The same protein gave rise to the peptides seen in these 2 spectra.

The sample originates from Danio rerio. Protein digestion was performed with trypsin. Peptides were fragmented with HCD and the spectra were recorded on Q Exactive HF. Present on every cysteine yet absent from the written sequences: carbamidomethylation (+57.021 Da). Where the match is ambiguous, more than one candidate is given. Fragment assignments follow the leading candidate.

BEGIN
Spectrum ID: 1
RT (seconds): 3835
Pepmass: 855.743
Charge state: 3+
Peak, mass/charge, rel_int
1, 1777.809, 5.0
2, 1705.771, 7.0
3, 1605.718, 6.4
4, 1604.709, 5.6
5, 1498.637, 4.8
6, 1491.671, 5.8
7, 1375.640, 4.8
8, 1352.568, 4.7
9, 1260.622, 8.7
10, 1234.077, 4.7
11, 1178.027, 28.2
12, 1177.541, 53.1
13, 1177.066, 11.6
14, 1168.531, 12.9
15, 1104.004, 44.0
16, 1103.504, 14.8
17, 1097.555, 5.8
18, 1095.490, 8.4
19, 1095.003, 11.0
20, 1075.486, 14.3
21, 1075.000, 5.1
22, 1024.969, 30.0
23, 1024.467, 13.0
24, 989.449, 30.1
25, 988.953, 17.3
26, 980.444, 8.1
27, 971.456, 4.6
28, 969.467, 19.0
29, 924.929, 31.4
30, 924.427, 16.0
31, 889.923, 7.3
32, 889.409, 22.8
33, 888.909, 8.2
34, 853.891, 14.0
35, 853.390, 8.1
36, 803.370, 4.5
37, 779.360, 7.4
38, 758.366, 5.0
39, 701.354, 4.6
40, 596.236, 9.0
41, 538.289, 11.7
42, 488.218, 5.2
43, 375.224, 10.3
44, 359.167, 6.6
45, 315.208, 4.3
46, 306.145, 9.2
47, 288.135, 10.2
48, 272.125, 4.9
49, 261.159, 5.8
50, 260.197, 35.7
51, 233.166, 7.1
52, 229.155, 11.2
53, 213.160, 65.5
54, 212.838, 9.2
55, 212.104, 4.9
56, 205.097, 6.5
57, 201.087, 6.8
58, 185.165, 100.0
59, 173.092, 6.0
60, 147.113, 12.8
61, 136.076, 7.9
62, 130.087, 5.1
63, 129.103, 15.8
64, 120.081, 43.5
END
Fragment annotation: 147.11 -> y1, 260.20 -> y2, 375.22 -> y3, 538.29 -> y4, 701.35 -> y5, 758.37 -> y6, 969.47 -> y8, 1097.56 -> y9, 1260.62 -> y10, 1604.71 -> y13, 1705.77 -> y14, 853.39 -> y14(2+), 888.91 -> y15(2+), 924.43 -> y16(2+), 988.95 -> y17(2+), 1024.47 -> y18(2+), 1075.00 -> y19(2+), 1103.50 -> y20(2+), 213.16 -> b2, 129.10 -> y1-H2O, 130.09 -> y1-NH3, 980.44 -> y17-NH3(2+), 1168.53 -> y21-NH3(2+), 185.17 -> a2, 173.09 -> int(TA), 201.09 -> int(AE), 205.10 -> int(FG), 212.10 -> int(NP), 233.17 -> int(LF-CO), 261.16 -> int(LF), 272.13 -> int(AEA), 288.14 -> int(FGT-H2O), 306.15 -> int(FGT), 596.24 -> int(PGYYD), 120.08 -> F immonium, 136.08 -> Y immonium, 853.89 -> y14(2+) iso1, 924.93 -> y16(2+) iso1, 989.45 -> y17(2+) iso1, 1024.97 -> y18(2+) iso1, 1605.72 -> y13 iso1
Best candidate: VLFGTAEAATNDDYKNPGYYDIK, 99%

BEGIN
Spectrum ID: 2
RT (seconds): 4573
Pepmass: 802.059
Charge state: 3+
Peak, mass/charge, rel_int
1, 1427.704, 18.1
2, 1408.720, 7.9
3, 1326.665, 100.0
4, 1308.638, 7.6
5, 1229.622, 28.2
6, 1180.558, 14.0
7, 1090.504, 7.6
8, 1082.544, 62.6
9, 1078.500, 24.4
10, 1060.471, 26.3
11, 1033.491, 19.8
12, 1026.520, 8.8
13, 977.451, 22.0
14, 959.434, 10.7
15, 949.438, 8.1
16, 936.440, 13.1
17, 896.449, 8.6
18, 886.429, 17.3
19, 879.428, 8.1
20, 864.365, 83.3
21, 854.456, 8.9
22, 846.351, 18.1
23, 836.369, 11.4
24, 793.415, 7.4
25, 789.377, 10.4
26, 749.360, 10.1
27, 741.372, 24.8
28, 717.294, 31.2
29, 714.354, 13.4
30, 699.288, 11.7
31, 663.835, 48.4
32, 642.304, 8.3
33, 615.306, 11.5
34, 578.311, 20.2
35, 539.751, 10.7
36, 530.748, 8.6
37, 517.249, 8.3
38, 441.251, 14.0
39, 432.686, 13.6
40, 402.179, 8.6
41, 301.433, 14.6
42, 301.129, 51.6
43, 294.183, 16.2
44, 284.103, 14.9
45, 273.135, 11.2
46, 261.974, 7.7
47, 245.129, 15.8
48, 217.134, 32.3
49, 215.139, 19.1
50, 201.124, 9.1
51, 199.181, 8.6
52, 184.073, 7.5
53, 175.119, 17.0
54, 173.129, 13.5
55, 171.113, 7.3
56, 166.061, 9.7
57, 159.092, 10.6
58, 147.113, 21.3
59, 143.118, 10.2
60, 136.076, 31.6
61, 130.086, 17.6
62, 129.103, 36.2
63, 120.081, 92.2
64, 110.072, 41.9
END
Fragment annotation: 147.11 -> y1, 294.18 -> y2, 441.25 -> y3, 578.31 -> y4, 741.37 -> y5, 854.46 -> y6, 1082.54 -> y9, 1229.62 -> y10, 615.31 -> y10(2+), 1326.67 -> y11, 663.84 -> y11(2+), 1427.70 -> y12, 714.35 -> y12(2+), 301.13 -> b2, 402.18 -> b3, 717.29 -> b6, 864.37 -> b7, 432.69 -> b7(2+), 977.45 -> b8, 1078.50 -> b9, 539.75 -> b9(2+), 129.10 -> y1-H2O, 130.09 -> y1-NH3, 699.29 -> b6-H2O, 846.35 -> b7-H2O, 959.43 -> b8-H2O, 1060.47 -> b9-H2O, 530.75 -> b9-H2O(2+), 273.14 -> a2, 836.37 -> a7, 215.14 -> int(LT), 217.13 -> int(PF-CO), 245.13 -> int(PF), 110.07 -> H immonium, 120.08 -> F immonium, 136.08 -> Y immonium
Best candidate: YHTNSNFLTPFGGNLYHFFK, 99%

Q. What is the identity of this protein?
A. Intelectin-1 isoform X1 (itln1, A0AC58JFF1).

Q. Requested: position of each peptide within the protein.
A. VLFGTAEAATNDDYKNPGYYDIK (124-146), YHTNSNFLTPFGGNLYHFFK (172-191).

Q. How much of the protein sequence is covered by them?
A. 43 of 311 amino acid residues (14%).